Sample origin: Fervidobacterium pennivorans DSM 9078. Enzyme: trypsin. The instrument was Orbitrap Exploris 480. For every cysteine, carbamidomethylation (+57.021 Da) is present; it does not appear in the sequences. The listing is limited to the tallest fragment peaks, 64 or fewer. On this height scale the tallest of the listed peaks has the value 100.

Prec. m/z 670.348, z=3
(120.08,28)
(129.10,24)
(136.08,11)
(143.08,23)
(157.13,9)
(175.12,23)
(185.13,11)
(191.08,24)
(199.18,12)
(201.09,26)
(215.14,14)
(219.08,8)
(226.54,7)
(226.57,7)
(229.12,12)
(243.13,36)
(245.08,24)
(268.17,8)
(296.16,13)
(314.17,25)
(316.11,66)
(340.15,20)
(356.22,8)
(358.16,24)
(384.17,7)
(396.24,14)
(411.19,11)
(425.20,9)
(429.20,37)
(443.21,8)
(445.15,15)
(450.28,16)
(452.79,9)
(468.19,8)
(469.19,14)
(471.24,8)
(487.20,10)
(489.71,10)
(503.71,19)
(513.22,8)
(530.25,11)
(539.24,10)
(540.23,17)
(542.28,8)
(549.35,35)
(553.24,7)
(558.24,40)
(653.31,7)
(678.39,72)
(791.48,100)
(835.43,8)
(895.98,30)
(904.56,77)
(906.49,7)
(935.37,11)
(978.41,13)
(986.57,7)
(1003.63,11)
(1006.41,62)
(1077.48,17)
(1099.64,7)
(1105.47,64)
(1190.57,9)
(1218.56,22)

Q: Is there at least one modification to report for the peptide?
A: No, nothing to report.

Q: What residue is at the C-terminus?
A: Arginine, i.e. R.

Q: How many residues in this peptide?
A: Number of residues: 17.

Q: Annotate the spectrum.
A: y1 = 175.12; y3 = 450.28; y4 = 549.35; y5 = 678.39; y6 = 791.48; y6²⁺ = 396.24; y7 = 904.56; y7²⁺ = 452.79; y8 = 1003.63; y15²⁺ = 895.98; b2 = 219.08; b8 = 935.37; b8²⁺ = 468.19; b9 = 1006.41; b9²⁺ = 503.71; b10 = 1105.47; b10²⁺ = 553.24; b11 = 1218.56; a2 = 191.08; a9 = 978.41; a10 = 1077.48; a11 = 1190.57; internal IE-CO = 215.14; internal EV = 229.12; internal IE = 243.13; internal IIE = 356.22; F immonium = 120.08

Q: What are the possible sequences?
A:
- SMDDRIGCAVIIEVFKR (0.99)

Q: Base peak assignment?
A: The identity of the m/z 791.48 peak is y6: the last 6 residues (IEVFKR), charge 1+.

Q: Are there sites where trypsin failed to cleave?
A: The chain stayed uncut after R5 and K16, which makes 2.